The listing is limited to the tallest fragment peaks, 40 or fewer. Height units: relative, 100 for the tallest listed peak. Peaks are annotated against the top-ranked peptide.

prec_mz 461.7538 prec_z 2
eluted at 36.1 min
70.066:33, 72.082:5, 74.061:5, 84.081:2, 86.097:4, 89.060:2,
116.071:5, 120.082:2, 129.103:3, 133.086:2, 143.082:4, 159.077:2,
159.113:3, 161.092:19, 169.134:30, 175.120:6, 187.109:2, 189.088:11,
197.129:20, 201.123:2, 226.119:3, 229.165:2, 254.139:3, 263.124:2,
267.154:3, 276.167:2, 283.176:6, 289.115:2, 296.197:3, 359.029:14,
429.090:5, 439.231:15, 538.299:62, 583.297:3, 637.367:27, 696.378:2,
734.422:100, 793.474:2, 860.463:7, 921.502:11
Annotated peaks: 175.120 -> y1 +R, 276.167 -> y2 +T, 439.231 -> y3 +Y, 538.299 -> y4 +V, 637.367 -> y5 +V, 734.422 -> y6 +P, 189.088 -> b2 +TS, 74.061 -> a1, 161.092 -> a2, 169.134 -> int(PV-CO), 197.129 -> int(PV), 296.197 -> int(PVV), 70.066 -> imm. P, 72.082 -> imm. V
Sequences that fit:
* TSPVVYTR (very strong, 99%)
PTMs: none
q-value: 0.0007
From protein: Nuclear pore complex protein Nup153 (NUP153, P49790)
Observed mass: 921.493 Da

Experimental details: The origin of the sample is Homo sapiens. Sample details: extract: MHC class I immunoprecipitated peptides. The peptides were analyzed without enzymatic digestion. These spectra were measured on orbitrap.